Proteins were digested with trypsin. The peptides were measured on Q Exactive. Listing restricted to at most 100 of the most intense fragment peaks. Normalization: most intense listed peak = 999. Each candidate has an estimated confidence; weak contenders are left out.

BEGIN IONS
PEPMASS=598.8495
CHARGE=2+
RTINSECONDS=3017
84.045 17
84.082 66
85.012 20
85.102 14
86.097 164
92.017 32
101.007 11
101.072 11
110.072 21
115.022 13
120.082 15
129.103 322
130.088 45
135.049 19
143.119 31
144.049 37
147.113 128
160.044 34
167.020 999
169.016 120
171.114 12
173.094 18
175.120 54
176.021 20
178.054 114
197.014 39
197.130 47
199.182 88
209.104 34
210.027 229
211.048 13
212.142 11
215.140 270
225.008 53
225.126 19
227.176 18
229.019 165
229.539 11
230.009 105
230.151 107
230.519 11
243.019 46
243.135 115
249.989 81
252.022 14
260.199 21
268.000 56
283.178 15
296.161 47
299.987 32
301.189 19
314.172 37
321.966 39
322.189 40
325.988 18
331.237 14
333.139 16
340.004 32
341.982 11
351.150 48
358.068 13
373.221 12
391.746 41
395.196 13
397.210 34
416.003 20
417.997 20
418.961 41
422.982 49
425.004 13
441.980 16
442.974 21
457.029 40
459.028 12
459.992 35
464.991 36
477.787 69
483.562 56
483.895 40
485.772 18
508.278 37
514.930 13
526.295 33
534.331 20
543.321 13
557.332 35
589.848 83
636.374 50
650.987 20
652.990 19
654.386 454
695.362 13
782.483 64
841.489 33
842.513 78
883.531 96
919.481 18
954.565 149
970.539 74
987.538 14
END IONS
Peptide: EIATKPPEALK
Estimated confidence: 99%
Molecular formula: C54H93N13O17 | Theoretical neutral mass: 1195.6812 Da | Intensity explained: 40% | Backbone bonds with an ion: 9 of 10 | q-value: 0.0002 | Precursor neutral mass: 1195.684 Da
Labelled peaks: 84.045 [imm(E-H2O)], 84.082 [imm(K-NH3)], 86.097 [imm(L/I)], 129.103 [y1-H2O], 130.088 [y1-NH3], 147.113 [y1], 215.140 [a2], 225.126 [b2-H2O], 243.135 [b2], 260.199 [y2], 283.178 [int ATK-H2O], 296.161 [b3-H2O], 301.189 [int ATK], 314.172 [b3], 331.237 [y3], 391.746 [y7++], 395.196 [int PPEA], 397.210 [b4-H2O], 477.787 [y9++], 508.278 [int PPEAL], 526.295 [b5-NH3], 534.331 [y10++], 543.321 [b5], 557.332 [y5], 589.848 [prec-H2O++], 636.374 [y6-H2O], 654.386 [y6], 782.483 [y7], 883.531 [y8], 954.565 [y9]